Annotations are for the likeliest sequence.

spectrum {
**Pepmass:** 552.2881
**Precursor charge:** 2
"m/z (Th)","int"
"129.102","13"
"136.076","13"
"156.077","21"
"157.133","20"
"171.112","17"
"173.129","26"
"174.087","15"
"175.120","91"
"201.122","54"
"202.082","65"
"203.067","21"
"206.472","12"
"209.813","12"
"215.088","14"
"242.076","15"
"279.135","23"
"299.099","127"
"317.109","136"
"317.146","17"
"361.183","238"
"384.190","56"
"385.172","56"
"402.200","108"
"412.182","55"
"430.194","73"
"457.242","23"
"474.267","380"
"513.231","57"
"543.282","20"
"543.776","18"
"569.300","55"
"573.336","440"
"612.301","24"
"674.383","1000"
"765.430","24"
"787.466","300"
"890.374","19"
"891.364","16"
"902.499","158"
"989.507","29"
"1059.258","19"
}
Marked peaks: y1 +R (175.120) | y3 +GE (361.183) | y4 +L (474.267) | y5 +V (573.336) | y6 +T (674.383) | y7 +L (787.466) | y8 +D (902.499) | b3 +GGS (202.082) | b4 +D (317.109) | b5 +L (430.194) | y4-NH3 (457.242) | b4-H2O (299.099) | b5-H2O (412.182) | b6-H2O (513.231) | b7-H2O (612.301) | a3 (174.087) | a5 (402.200) | precursor-H2O++ (543.282) | precursor-NH3++ (543.776) | LG internal (171.112) | TV-CO internal (173.129) | TV internal (201.122) | SD internal (203.067)
Plausible peptides:
1) GGSDLTVLGER (firm, 99%)
Modified residues: none
Chemical formula: C45H78N14O18
Share of listed intensity explained: 89%
Organism: Trichoplusia ni
Order not shown by the fragments: G1-S3, G9-E10

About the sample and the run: Organisms in this study: Spodoptera frugiperda and Trichoplusia ni. Sample details: strain: High Five; material: cells; extract: tryptic peptides, high pH reversed-phase prefractionated; method: MaxQuant Andromeda peak list, HCD FTMS. Digestion: trypsin. Processing: isotope clusters collapsed and converted to charge 1; other peaks left as measured.